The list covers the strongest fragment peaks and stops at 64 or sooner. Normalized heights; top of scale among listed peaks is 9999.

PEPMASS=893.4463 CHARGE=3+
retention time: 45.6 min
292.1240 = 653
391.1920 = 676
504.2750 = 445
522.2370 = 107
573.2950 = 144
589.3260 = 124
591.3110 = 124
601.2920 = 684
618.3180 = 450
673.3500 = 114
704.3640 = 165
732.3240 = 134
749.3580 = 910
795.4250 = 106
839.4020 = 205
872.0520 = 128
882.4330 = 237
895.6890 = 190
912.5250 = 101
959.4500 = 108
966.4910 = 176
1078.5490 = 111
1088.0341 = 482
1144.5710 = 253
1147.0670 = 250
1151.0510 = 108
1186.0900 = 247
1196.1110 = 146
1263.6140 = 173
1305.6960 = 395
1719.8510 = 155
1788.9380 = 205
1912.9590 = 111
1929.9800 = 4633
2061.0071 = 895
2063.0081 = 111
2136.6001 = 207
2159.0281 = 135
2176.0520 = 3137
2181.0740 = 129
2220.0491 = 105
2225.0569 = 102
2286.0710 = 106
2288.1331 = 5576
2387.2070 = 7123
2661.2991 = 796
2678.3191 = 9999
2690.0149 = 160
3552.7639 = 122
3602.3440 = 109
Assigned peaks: 589.3260: y10(2+), 1305.6960: y11 +Q, 1929.9800: y17, 2061.0071: y18 +M, 1088.0341: y19(2+) +N, 2288.1331: y20 +L, 1144.5710: y20(2+), 2387.2070: y21 +V, 292.1240: b2 +YQ, 391.1920: b3 +V, 504.2750: b4 +L, 618.3180: b5 +N, 749.3580: b6 +M, 573.2950: y5-NH3, 1912.9590: y17-NH3, 601.2920: b5-NH3, 732.3240: b6-NH3, 2286.0710: b20-H2O, 2678.3191: prec
Candidate: YQVLNMPNLNADQRNGFIQSLKD (90%)
PTMs: none
Chemical formula: C116H184N34O37S
Monoisotopic mass: 2677.3282 Da
Precursor error: -4.2 ppm
Bonds covered: 7 of 22
Organism: Staphylococcus aureus
Measured neutral mass: 2677.317 Da
Order not fixed by the main ion series: Y1-Q2, P7-D12, R14-D23

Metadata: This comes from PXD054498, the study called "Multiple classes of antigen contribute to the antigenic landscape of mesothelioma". organism=Homo sapiens. Conditions of this sample: material: pleural effusion cells; clinical group: epithelioid malignant pleural mesothelioma; extract: HLA class I peptides (W6/32 immunoprecipitation). Protease digestion: not performed. Data were collected on Bruker Daltonics timsTOF series.